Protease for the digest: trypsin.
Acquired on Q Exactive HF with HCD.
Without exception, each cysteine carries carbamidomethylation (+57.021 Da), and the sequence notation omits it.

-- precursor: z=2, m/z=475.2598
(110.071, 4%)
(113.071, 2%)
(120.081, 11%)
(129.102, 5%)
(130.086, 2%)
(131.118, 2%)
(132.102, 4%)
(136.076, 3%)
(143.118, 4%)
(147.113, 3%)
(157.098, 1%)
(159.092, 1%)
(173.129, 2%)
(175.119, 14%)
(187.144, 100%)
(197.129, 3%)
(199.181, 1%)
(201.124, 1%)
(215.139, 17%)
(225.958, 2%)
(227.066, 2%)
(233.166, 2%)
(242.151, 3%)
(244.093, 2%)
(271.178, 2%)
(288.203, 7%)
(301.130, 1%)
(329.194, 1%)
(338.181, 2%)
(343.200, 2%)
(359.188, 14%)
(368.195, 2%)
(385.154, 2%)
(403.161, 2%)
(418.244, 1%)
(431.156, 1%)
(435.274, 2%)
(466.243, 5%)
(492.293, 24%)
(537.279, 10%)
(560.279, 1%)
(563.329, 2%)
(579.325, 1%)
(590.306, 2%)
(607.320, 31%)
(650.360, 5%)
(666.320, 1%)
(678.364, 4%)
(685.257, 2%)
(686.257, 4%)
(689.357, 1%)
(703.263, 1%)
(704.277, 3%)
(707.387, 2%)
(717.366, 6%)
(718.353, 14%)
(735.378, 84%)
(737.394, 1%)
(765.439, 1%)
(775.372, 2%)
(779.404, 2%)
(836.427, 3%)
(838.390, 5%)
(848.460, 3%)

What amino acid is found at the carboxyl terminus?
R, that is, arginine.

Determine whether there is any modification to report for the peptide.
No, none to report.

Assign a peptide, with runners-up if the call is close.
  TLQDGFIR (prob. 99%)

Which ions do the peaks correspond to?
a2 at 187.144; y6 at 735.378; y5 at 607.320; y4 at 492.293; b2 at 215.139; y1 at 175.119; y6-18^2 at 359.188; y6-17 at 718.353; immonium F at 120.081; y2 at 288.203; y6-18 at 717.366; internal LQ at 242.151; y7 at 848.460; b2-18 at 197.129; y3 at 435.274; internal QD at 244.093; b3 at 343.200; y6^2 at 368.195; y2-17 at 271.178; y3-17 at 418.244

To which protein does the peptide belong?
Vitellogenin domain-containing protein (F2P81_010240, A0A6A4SQB1), residues 329 to 336; the same sequence is also encoded elsewhere (other genes: 2).

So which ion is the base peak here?
The ion observed at m/z 187.144 is a2. It represents the first 2 residues (TL), charge 1+, minus CO.